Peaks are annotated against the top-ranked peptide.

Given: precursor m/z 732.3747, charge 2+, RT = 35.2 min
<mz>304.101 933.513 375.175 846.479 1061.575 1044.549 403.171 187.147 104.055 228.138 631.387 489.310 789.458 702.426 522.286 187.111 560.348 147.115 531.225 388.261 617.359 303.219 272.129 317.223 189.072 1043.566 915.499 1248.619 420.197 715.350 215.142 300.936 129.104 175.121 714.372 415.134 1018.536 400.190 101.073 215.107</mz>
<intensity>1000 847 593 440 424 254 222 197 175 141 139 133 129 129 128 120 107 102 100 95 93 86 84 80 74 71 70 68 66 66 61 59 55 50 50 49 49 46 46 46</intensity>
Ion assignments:
147.12 y1
317.22 y3
388.26 y4
489.31 y5
560.35 y6
631.39 y7
702.43 y8
789.46 y9
846.48 y10
933.51 y11
1061.58 y12
189.07 b2
304.10 b3
403.17 b4
129.10 y1-H2O
915.50 y11-H2O
1043.57 y12-H2O
1044.55 y12-NH3
522.29 y12-H2O++
375.18 a4
187.11 int DV-CO
215.11 int DV
228.14 int VQ
272.13 int GDV
400.19 int GDVQ
101.07 Q immonium
104.06 M immonium
Interpretation: MGDVQSGSAAATAGIK
Confidence: 0.99
PTMs: none; Monoisotopic mass: 1462.7086 Da; Precursor mass error: +17.9 ppm; Species: Brochothrix thermosphacta; Neutral mass: 1462.735 Da

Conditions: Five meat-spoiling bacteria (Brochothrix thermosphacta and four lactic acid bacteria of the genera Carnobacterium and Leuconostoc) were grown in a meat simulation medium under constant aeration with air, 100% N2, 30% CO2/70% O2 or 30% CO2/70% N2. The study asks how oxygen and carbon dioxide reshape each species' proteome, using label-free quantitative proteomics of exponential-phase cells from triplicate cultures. Sample conditions: material: bacterial cells; medium: meat simulation medium; time: exponential growth phase. Proteins were cut into peptides with trypsin. Precursors were fragmented using HCD; instrument: Q Exactive HF-X.